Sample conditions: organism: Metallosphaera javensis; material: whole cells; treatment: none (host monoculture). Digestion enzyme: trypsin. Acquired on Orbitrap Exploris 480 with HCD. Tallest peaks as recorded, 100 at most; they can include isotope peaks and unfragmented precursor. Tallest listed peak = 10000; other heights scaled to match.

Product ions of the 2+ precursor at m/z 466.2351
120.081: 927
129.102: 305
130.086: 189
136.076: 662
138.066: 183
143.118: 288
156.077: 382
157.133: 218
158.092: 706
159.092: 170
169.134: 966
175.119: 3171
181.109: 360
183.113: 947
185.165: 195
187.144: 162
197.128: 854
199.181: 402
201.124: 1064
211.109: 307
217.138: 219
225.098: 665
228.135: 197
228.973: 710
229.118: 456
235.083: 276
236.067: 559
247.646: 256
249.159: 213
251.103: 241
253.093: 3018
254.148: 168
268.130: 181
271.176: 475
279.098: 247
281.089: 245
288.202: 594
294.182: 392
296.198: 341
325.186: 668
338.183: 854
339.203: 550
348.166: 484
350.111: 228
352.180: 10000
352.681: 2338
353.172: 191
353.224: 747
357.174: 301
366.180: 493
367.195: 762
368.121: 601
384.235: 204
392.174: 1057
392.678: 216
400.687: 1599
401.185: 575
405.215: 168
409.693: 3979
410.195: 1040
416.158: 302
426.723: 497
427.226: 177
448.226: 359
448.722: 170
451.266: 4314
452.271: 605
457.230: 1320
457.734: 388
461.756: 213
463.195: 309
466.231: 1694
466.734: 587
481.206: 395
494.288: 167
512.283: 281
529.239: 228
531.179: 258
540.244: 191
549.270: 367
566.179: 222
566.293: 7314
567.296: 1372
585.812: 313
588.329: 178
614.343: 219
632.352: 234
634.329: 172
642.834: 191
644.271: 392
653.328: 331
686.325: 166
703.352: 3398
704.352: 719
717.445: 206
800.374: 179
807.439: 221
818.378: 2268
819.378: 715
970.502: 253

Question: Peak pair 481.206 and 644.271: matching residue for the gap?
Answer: Peak-to-peak difference 163.065; matches tyrosine (Y), residue mass 163.063.

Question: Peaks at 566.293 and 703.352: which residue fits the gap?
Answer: They sit 137.059 apart, and that matches histidine (H) (residue mass 137.059).

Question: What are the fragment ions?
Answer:
m/z 175.12: y_1 +R
m/z 288.20: y_2 +L
m/z 451.27: y_3 +Y
m/z 566.29: y_4 +D
m/z 703.35: y_5 +H
m/z 352.18: y_5^2
m/z 818.38: y_6 +D
m/z 409.69: y_6^2
m/z 229.12: b_2 +LD
m/z 366.18: b_3 +H
m/z 481.21: b_4 +D
m/z 644.27: b_5 +Y
m/z 158.09: y_1-NH3
m/z 271.18: y_2-NH3
m/z 549.27: y_4-NH3
m/z 686.33: y_5-NH3
m/z 800.37: y_6-H2O
m/z 400.69: y_6-H2O^2
m/z 211.11: b_2-H2O
m/z 348.17: b_3-H2O
m/z 463.20: b_4-H2O
m/z 201.12: a_2
m/z 338.18: a_3
m/z 457.23: parent-H2O^2
m/z 466.23: parent^2
m/z 225.10: int DH-CO
m/z 251.10: int DY-CO
m/z 253.09: int DH
m/z 279.10: int DY
m/z 368.12: int DHD
m/z 416.16: int HDY
m/z 529.24: int HDYL
m/z 136.08: imm(Y)
m/z 352.68: y_5^2+i
m/z 401.19: y_6-H2O^2+i
m/z 410.20: y_6^2+i
m/z 452.27: y_3+i
m/z 457.73: parent-H2O^2+i
m/z 466.73: parent^2+i
m/z 567.30: y_4+i
m/z 704.35: y_5+i
m/z 819.38: y_6+i

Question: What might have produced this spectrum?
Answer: LDHDYLR (99%)

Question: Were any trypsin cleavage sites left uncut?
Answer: No site was missed.